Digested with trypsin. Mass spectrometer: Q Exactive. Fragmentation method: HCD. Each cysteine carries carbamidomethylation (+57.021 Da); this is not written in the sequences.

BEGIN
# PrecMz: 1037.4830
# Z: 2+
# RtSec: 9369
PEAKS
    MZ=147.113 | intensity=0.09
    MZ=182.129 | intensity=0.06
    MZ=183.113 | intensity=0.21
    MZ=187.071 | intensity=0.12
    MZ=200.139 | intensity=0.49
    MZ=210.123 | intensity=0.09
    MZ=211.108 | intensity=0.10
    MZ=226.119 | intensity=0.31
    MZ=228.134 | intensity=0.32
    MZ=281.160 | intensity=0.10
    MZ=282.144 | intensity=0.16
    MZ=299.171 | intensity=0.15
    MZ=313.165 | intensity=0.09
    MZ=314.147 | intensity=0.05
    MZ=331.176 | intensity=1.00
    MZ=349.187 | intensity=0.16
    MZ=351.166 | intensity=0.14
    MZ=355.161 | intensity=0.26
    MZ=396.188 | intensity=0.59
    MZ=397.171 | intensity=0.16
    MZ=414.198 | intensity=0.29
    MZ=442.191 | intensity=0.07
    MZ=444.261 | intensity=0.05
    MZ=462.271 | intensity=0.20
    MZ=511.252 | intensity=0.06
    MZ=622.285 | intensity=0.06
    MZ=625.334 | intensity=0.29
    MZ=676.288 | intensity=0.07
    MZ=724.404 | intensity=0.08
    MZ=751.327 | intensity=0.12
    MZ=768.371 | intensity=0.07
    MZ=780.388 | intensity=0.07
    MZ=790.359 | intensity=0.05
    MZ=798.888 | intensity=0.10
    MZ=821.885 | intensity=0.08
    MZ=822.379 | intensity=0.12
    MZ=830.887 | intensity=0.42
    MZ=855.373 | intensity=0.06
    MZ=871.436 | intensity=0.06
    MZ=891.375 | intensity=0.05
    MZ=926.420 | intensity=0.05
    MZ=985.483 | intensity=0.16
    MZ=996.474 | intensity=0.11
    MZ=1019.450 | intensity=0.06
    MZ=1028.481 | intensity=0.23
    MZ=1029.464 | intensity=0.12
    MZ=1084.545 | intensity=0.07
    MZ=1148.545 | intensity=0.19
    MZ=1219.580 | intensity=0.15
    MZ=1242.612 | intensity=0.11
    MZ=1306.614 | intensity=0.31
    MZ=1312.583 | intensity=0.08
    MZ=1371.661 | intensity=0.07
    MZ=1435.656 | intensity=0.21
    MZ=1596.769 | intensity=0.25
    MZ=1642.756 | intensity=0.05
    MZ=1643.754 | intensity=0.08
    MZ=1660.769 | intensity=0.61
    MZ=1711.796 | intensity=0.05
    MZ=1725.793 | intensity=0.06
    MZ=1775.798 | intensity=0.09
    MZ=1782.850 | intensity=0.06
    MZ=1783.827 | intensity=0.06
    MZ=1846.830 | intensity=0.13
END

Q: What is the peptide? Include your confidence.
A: QVADPQESAYNM[Oxidation]VYLW[Oxidation]K, probable, 90%

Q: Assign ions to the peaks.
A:
- y1, 147.113
- y2, 349.187
- y3, 462.271
- y4, 625.334
- y5, 724.404
- y6, 871.436
- y7, 985.483
- y8, 1148.545
- y9, 1219.580
- y10, 1306.614
- y11, 1435.656
- y13, 1660.769
- y13++, 830.887
- y14, 1775.798
- y15, 1846.830
- b2, 228.134
- b3, 299.171
- b4, 414.198
- b5, 511.252
- b9, 926.420
- b15, 1725.793
- y2-H2O, 331.176
- y3-H2O, 444.261
- y8-CH4SO, 1084.545
- y10-CH4SO, 1242.612
- y11-CH4SO, 1371.661
- y13-CH4SO, 1596.769
- y13-H2O, 1642.756
- y13-NH3, 1643.754
- y13-CH4SO++, 798.888
- y13-H2O++, 821.885
- y13-NH3++, 822.379
- y14-CH4SO, 1711.796
- b2-H2O, 210.123
- b2-NH3, 211.108
- b3-H2O, 281.160
- b3-NH3, 282.144
- b4-H2O, 396.188
- b4-NH3, 397.171
- b6-NH3, 622.285
- b7-NH3, 751.327
- a2, 200.139
- parent-H2O++, 1028.481
- int. AD, 187.071
- int. PQ, 226.119
- int. PQE, 355.161
- int. PQES, 442.191